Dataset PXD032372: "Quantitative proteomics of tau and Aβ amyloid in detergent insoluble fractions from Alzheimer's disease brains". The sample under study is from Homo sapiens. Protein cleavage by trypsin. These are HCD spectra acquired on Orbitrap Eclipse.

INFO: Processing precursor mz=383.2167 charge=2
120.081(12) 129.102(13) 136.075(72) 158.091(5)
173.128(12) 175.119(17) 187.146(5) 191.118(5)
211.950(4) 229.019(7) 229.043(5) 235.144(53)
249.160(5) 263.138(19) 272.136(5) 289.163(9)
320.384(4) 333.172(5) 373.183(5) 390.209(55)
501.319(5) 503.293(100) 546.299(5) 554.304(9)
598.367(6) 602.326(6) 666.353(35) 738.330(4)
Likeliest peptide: VYITGGR
ID confidence: 99%
Mods: none; Elemental formula: C34H56N10O10; Precursor mass error: +1.0 ppm; Share of listed intensity explained: 77%; Cleavages seen: 5 of 6; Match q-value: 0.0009; Protein: Ectoderm-neural cortex protein 1 (ENC1, O14682); Protein positions: 342-348; Organism: Homo sapiens; Order taken from the database: none
Peak annotations: 175.119 (y1); 289.163 (y3); 390.209 (y4); 503.293 (y5); 666.353 (y6); 263.138 (b2); 158.091 (y1-NH3); 272.136 (y3-NH3); 373.183 (y4-NH3); 235.144 (a2); 136.075 (immonium Y)